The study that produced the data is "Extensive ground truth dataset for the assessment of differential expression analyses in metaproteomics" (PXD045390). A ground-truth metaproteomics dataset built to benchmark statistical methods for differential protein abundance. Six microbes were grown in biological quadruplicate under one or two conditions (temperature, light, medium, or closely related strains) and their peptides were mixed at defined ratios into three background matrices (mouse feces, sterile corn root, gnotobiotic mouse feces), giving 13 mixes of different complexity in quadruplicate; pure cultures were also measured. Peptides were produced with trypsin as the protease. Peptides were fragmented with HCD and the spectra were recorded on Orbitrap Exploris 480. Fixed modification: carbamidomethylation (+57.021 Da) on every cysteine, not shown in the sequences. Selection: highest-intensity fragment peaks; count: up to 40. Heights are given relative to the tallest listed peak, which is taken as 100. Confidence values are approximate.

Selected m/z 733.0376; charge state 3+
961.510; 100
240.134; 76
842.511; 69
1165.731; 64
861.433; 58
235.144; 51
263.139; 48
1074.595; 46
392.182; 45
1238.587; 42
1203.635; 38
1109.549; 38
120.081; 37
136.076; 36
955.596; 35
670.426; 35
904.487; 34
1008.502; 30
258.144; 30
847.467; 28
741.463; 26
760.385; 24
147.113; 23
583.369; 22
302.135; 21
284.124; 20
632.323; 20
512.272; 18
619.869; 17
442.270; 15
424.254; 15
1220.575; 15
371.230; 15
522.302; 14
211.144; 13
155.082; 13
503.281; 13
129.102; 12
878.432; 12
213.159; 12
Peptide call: GTVLAYGPTVETFTQENLEK (confidence 99%)
Modified residues: none
Elemental formula: C98H153N23O34
Monoisotopic mass: 2196.0950 Da
Order not shown by the fragments: G1-V3, Y6-V10, N17-E19
Fragment matches: 240.13 (b3-H2O) | 861.43 (y7) | 1238.59 (y10) | 1109.55 (y9) | 120.08 (F immonium) | 136.08 (Y immonium) | 1008.50 (y8) | 258.14 (b3) | 760.39 (y6) | 147.11 (y1) | 632.32 (y5) | 442.27 (b5) | 424.25 (b5-H2O) | 1220.58 (y10-H2O) | 371.23 (b4) | 503.28 (y4) | 129.10 (y1-H2O) | 878.43 (y15++)
Looks chimeric with: VYELGGPEVLSFR/2 at m/z 733.39, with 263.14 (b2) | 392.18 (b3) | 522.30 (y4) | 847.47 (y7) | 904.49 (y8) | 961.51 (y9) | 1074.60 (y10) | 1203.64 (y11)